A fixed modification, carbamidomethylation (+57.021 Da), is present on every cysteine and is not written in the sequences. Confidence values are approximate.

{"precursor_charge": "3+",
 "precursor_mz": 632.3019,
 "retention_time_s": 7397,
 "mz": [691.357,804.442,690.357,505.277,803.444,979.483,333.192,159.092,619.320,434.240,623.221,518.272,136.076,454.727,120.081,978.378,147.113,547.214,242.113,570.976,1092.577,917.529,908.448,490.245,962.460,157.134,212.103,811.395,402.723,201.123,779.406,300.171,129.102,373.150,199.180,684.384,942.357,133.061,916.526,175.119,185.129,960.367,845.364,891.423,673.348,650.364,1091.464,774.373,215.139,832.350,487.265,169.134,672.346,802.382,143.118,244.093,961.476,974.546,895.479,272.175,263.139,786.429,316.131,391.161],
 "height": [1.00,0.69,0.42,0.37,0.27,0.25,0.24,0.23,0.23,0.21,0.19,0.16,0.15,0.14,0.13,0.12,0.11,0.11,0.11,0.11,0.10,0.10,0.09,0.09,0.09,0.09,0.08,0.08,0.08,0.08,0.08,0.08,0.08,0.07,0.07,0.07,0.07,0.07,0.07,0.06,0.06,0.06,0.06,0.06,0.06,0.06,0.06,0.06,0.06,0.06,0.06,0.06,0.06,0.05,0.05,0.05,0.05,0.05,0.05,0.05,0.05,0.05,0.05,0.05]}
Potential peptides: {"ASTPNGYDN[+0.9840]GIIWATWK": "50%", "ASTPN[+0.9840]GYDNGIIWATWK": "45%"}
Protein: Fibrinogen gamma chain (FGG, P02679)
Species: Homo sapiens
Peak assignments (top candidate):
129.102,y1-H2O
136.076,imm Y
147.113,y1
159.092,imm W
212.103,int PN
242.113,b3-H2O
272.175,int IW-CO
300.171,int IW
333.192,y2
402.723,y6²⁺
434.240,y3
487.265,y4-H2O
505.277,y4
547.214,int PNGYD
673.348,y5-H2O
691.357,y5
786.429,y6-H2O
804.442,y6
917.529,y7
960.367,b10-H2O
974.546,y8
978.378,b10
1091.464,b11

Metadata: The biological source of the sample is Homo sapiens. The proteins had been digested by trypsin. Data were collected with HCD fragmentation on Orbitrap Fusion Lumos.